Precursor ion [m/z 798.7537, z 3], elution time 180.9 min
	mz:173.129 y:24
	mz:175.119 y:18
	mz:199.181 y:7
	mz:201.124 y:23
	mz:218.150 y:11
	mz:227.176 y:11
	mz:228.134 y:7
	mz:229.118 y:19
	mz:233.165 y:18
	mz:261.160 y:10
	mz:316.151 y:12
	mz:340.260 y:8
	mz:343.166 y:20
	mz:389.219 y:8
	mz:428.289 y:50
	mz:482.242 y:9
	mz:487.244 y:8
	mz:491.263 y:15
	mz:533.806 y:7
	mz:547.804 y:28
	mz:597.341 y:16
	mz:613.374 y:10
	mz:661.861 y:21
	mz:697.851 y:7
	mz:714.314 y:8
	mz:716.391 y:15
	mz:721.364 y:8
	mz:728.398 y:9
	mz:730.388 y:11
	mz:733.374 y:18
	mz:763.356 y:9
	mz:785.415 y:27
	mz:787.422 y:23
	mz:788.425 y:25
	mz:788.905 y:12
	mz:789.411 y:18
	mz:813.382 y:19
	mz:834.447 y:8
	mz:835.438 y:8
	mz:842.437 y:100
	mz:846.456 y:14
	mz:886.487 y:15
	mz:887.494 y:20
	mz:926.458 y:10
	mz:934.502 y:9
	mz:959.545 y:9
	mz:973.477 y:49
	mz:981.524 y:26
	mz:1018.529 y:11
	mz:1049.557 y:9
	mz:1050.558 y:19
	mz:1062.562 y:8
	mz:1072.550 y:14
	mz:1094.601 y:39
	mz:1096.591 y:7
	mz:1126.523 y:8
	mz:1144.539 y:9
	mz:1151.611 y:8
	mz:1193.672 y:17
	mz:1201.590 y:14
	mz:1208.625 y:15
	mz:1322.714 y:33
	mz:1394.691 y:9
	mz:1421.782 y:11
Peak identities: y2-NH3 (201.124) | y2 (218.150) | internal-QV (228.134) | internal-VE (229.118) | a2 (233.165) | b2 (261.160) | b3 (389.219) | y4 (428.289) | y10^2+ (487.244) | b8^2+ (491.263) | b9^2+ (547.804) | b10^2+ (597.341) | y6 (613.374) | b11^2+ (661.861) | y7 (728.398) | y8 (785.415) | y9 (842.437) | y10 (973.477) | b8 (981.524) | y11 (1072.550) | b9 (1094.601) | b10 (1193.672) | y12 (1201.590) | b11 (1322.714) | b12 (1421.782)
Candidate peptides:
1. FIQVVHEQLVEVMGGDNAPLAK (confidence 99%)
Modifications: none | Chemical formula: C107H172N28O32S | Monoisotopic mass: 2393.2413 Da | Error: -0.9 ppm | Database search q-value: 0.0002 | Observed mass: 2393.239 Da

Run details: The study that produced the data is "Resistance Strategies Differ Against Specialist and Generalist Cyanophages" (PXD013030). Sample conditions: organism: Synechococcus; treatment: cyanophage infection. Digestion protease: trypsin. Fragmentation by HCD; spectra measured on Q Exactive.